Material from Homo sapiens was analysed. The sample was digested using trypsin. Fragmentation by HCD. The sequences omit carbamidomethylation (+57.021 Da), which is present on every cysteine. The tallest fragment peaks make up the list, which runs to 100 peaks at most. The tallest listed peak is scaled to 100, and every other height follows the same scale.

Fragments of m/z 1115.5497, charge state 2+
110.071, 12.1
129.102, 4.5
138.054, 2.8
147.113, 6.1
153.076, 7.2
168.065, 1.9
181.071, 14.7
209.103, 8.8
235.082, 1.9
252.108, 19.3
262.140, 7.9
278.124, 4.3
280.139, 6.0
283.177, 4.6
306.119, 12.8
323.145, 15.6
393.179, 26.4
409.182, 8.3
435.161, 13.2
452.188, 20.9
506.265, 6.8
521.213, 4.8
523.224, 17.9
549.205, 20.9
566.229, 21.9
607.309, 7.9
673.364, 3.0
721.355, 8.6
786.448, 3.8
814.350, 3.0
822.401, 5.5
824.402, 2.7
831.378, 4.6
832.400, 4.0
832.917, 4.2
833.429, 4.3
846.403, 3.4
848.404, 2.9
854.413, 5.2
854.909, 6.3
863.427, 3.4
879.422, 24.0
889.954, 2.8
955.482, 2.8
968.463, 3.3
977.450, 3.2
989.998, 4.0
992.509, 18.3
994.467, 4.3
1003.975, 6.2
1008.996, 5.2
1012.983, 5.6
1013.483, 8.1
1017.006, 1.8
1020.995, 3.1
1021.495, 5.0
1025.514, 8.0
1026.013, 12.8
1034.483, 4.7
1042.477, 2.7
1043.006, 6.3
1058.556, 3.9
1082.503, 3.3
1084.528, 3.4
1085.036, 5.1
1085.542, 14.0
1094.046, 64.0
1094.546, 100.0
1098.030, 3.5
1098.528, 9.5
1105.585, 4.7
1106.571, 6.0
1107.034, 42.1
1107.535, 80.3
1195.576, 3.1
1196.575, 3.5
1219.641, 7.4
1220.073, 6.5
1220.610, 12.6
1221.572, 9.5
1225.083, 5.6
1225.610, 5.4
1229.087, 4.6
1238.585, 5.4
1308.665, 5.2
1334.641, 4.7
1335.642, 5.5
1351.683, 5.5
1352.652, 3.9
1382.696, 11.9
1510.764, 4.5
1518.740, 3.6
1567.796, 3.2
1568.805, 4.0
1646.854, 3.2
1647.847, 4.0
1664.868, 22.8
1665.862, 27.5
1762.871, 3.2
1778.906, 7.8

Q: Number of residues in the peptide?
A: A total of 20 residues.

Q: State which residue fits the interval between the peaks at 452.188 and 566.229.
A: Difference 114.041, in line with asparagine (N) (residue mass 114.043).

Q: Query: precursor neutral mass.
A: (m/z − 1.00728) × 2 = 2229.085 Da.

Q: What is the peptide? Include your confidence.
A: [Carbamyl]-HAAENPGKYNILGTNTIMDK (99%)

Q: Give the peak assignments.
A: 110.07 is imm(H); 129.10 is y1-H2O; 147.11 is y1; 153.08 is a1; 181.07 is b1; 252.11 is b2; 262.14 is y2; 283.18 is internal PGK; 323.15 is b3; 393.18 is y3; 452.19 is b4; 506.27 is y4; 549.21 is b5-NH3; 566.23 is b5; 607.31 is y5; 673.36 is internal PGKYNI; 721.36 is y6; 822.40 is y7; 831.38 is b8-NH3; 848.40 is b8; 854.41 is b16-NH3^2; 854.91 is b16-NH3^2+i; 879.42 is y8; 889.95 is y16^2; 990.00 is y18^2; 992.51 is y9; 1017.01 is y19-NH3^2; 1025.51 is y19^2; 1026.01 is y19^2+i; 1042.48 is b19^2; 1105.59 is y10; 1107.03 is precursor-NH3^2; 1107.54 is precursor-NH3^2+i; 1219.64 is y11; 1221.57 is b11-NH3; 1238.59 is b11; 1334.64 is b12-NH3; 1335.64 is b12-NH3+i; 1351.68 is b12; 1382.70 is y12; 1567.80 is y14; 1568.81 is y14+i; 1646.85 is y15-H2O; 1647.85 is y15-NH3; 1664.87 is y15; 1665.86 is y15+i; 1778.91 is y16

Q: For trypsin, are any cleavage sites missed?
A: 1, after K8.

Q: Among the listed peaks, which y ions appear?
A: y1, y2, y3, y4, y5, y6, y7, y8, y9, y10, y11, y12, y14, y15, y16, y18 and y19.

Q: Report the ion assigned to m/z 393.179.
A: The identity of the m/z 393.179 peak is y3: the last 3 residues (MDK), charge 1+.